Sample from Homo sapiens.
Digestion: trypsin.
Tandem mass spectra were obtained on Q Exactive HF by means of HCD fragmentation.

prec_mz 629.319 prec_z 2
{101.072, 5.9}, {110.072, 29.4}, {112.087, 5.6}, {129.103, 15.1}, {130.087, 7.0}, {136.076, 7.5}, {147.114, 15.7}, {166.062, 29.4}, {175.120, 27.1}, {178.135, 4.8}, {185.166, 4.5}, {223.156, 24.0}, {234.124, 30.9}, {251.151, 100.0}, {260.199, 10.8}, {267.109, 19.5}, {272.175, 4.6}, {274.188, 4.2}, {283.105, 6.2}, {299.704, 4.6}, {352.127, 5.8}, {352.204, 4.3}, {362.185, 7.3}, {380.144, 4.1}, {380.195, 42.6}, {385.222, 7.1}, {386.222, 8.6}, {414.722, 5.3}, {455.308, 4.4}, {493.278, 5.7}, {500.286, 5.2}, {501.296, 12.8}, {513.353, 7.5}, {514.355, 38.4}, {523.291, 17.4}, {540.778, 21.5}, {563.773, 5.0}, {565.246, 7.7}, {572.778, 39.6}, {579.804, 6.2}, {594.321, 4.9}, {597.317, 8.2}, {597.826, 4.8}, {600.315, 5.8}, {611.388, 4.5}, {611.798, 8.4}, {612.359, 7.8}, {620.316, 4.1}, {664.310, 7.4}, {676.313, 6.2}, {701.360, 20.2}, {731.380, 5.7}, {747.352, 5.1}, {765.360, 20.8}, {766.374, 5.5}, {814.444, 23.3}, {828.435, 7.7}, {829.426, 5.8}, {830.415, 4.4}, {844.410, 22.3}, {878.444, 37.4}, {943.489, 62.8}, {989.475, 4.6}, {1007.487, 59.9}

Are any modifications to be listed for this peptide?
Yes, specifically oxidation on M7.

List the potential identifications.
  LHELTVM[Oxidation]QDR - 99%

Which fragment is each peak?
101.07 (imm Q), 110.07 (imm H), 112.09 (imm R-NH3), 175.12 (y1), 223.16 (a2), 251.15 (b2), 267.11 (internal HE), 362.19 (b3-H2O), 380.20 (b3), 493.28 (b4), 540.78 (y9-CH4SO^2+), 563.77 (y9-H2O^2+), 565.25 (y4), 572.78 (y9^2+), 597.32 (precursor-CH4SO^2+), 600.32 (y5-CH4SO), 620.32 (precursor-H2O^2+), 664.31 (y5), 701.36 (y6-CH4SO), 747.35 (y6-H2O), 765.36 (y6), 814.44 (y7-CH4SO), 878.44 (y7), 943.49 (y8-CH4SO), 989.48 (y8-H2O), 1007.49 (y8)

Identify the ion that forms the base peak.
m/z 251.151 represents b2, namely the first 2 residues (LH), charge 1+.

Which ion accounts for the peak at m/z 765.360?
Peak m/z 765.360 -> y6: the last 6 residues (TVMQDR), charge 1+.

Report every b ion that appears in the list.
b2, b3 and b4.

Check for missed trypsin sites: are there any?
Missed sites: 0.